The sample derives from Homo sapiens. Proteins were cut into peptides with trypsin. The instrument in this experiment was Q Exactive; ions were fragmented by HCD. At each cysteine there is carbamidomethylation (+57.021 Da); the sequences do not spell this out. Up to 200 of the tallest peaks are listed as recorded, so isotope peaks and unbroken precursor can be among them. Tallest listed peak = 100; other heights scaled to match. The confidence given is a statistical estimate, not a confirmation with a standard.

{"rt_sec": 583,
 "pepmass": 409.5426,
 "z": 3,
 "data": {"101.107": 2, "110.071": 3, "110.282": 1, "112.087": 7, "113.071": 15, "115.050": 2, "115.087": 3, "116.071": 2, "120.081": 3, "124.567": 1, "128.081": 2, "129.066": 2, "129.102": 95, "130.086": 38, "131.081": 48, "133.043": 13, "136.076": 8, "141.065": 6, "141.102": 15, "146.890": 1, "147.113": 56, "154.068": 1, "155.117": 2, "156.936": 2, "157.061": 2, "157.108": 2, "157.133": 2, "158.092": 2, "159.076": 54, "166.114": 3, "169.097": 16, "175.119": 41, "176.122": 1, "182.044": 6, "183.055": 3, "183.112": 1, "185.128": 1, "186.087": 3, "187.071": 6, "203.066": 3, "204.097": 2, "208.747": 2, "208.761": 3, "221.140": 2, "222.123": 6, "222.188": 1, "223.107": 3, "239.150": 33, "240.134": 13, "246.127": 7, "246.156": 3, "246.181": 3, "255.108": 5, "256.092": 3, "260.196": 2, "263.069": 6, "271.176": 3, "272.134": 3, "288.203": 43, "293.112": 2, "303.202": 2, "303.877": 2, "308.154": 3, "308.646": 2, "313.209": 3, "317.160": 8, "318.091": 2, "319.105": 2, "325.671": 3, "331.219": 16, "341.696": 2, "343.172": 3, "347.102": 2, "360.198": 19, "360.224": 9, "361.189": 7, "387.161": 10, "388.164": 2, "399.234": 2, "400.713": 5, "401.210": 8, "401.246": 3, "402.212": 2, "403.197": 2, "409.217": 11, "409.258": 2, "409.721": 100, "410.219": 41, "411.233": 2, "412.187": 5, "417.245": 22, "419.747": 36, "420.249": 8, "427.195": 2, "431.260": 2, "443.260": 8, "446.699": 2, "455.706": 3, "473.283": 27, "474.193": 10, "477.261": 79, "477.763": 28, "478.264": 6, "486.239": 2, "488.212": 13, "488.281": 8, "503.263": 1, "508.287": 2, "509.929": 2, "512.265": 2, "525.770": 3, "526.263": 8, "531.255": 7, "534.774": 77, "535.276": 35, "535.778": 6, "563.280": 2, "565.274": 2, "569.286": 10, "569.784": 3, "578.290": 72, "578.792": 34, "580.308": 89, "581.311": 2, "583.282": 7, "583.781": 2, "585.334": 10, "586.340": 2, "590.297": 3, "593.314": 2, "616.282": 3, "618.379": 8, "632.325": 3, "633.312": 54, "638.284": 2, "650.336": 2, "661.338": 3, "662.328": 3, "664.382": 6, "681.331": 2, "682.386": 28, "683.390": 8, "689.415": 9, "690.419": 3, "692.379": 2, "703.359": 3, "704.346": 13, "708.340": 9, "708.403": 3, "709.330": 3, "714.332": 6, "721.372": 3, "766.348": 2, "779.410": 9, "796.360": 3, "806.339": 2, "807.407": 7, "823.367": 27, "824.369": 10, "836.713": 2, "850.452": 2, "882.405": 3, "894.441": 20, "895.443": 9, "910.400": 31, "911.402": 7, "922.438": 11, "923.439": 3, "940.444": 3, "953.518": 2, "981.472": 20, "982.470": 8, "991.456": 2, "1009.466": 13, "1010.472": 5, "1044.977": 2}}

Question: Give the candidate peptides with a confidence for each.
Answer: ASN[Deamidated]DRPPGAGGVK
ID confidence: 99%
Other contenders: n/a

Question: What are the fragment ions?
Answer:
- 101.11: K immonium
- 112.09: R-NH3 immonium
- 129.10: y1-H2O
- 130.09: y1-NH3
- 131.08: a2
- 141.07: b2-H2O
- 147.11: y1
- 159.08: b2
- 186.09: internal-GAG
- 246.18: y2
- 256.09: b3-H2O
- 303.20: y3
- 318.09: internal-SN[Deamidated]D
- 341.70: y8(2+)
- 360.22: y4
- 387.16: internal-N[Deamidated]DR
- 388.16: internal-N[Deamidated]DR+i
- 411.23: y9-NH3(2+)
- 419.75: y9(2+)
- 420.25: y9(2+)+i
- 431.26: y5
- 474.19: internal-SN[Deamidated]DR
- 477.26: y10(2+)
- 477.76: y10(2+)+i
- 478.26: y10(2+)+2i
- 488.28: y6
- 525.77: y11-H2O(2+)
- 526.26: y11-NH3(2+)
- 534.77: y11(2+)
- 535.28: y11(2+)+i
- 535.78: y11(2+)+2i
- 569.29: y12-H2O(2+)
- 569.78: y12-H2O(2+)+i
- 578.29: y12(2+)
- 578.79: y12(2+)+i
- 585.33: y7
- 586.34: y7+i
- 682.39: y8
- 683.39: y8+i
- 796.36: b8
- 953.52: y10